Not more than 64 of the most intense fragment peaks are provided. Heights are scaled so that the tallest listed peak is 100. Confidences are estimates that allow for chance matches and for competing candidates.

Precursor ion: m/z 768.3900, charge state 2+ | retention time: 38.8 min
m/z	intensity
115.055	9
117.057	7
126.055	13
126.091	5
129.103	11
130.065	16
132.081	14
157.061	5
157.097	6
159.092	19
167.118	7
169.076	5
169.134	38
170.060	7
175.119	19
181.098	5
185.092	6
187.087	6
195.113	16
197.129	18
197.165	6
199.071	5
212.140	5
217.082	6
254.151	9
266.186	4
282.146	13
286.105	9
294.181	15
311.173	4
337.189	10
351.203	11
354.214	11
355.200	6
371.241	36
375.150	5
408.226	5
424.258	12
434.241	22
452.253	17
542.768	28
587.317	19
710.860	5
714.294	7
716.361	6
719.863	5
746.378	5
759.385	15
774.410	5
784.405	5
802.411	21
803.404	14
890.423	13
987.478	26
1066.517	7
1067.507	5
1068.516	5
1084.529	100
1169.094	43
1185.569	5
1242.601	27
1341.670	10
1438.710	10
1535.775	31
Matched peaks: y1 175.119, y3 371.241, y5 587.317, y6 716.361, y8 890.423, y9 987.478, y10 1084.529, y10++ 542.768, y11 1185.569, y12 1242.601, y13 1341.670, y14 1438.710, y14++ 719.863, b2 195.113, b3 294.181, b4 351.203, b5 452.253, y3-NH3 354.214, y10-H2O 1066.517, y10-NH3 1067.507, y14-H2O++ 710.860, b5-H2O 434.241, b9-H2O 802.411, a2 167.118, a3 266.186, a5 424.258, precursor-H2O++ 759.385, precursor 1535.775, VG-CO internal 129.103, VG internal 157.097, PV-CO internal 169.134, PS internal 185.092, PV internal 197.129, SE-H2O internal 199.071, SE internal 217.082, PVG internal 254.151, PPS internal 282.146, PVGT internal 355.200, y10-NH3 isotope 1068.516
ID: PPVGTPPSSESEPVR 0.99
Mods: none | Monoisotopic mass: 1534.7627 Da | Error: +1.8 ppm | Matched intensity: 73% | Backbone bonds with an ion: 11 of 14 | From protein: Hematopoietic lineage cell-specific protein (HCLS1, P14317) | Residues: 304-318 | Taxon: Homo sapiens | Neutral mass: 1534.765 Da

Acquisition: Sample source (organism): Homo sapiens. Tandem mass spectra were obtained by HCD.